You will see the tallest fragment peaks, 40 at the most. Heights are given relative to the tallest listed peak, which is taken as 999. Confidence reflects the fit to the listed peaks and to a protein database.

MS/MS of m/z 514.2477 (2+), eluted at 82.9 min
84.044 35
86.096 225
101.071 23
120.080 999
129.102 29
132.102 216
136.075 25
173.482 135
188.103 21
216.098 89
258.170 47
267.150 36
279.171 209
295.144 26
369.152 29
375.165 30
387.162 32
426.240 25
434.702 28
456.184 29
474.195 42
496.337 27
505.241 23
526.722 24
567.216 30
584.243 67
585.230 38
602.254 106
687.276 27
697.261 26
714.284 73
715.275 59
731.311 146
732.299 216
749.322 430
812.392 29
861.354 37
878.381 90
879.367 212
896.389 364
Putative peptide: NTNGSQFFI (0.70); alternatively NTNGSQFFL (0.25)
Precursor neutral mass: 1026.481 Da
Matched peaks (top candidate):
84.044 35 imm. Q-NH3
86.096 225 imm. L/I
101.071 23 imm. Q
120.080 999 imm. F
129.102 29 unknown
132.102 216 y1
136.075 25 unknown
173.482 135 unknown
188.103 21 a2
216.098 89 b2
258.170 47 unknown
267.150 36 internal FF-CO
279.171 209 y2
295.144 26 internal FF
369.152 29 b4-H2O
375.165 30 unknown
387.162 32 b4
426.240 25 y3
434.702 28 unknown
456.184 29 b5-H2O
474.195 42 b5
496.337 27 unknown
505.241 23 p-H2O++
526.722 24 unknown
567.216 30 unknown
584.243 67 b6-H2O
585.230 38 b6-NH3
602.254 106 b6
687.276 27 unknown
697.261 26 unknown
714.284 73 unknown
715.275 59 unknown
731.311 146 b7-H2O
732.299 216 b7-NH3
749.322 430 b7
812.392 29 y7
861.354 37 unknown
878.381 90 b8-H2O
879.367 212 b8-NH3
896.389 364 b8

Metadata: In terms of species, the sample is from Homo sapiens. The sample: run type: fraction series; strain: SK-N-MC expressing HLA-A*02:01; material: cells; health: Ewing sarcoma; treatment: untreated; extract: HLA class I peptides (bb7.2 immunoprecipitation); fraction: 6. Note that the peptides were measured with no protease digestion. The mass spectrometer was Orbitrap Fusion.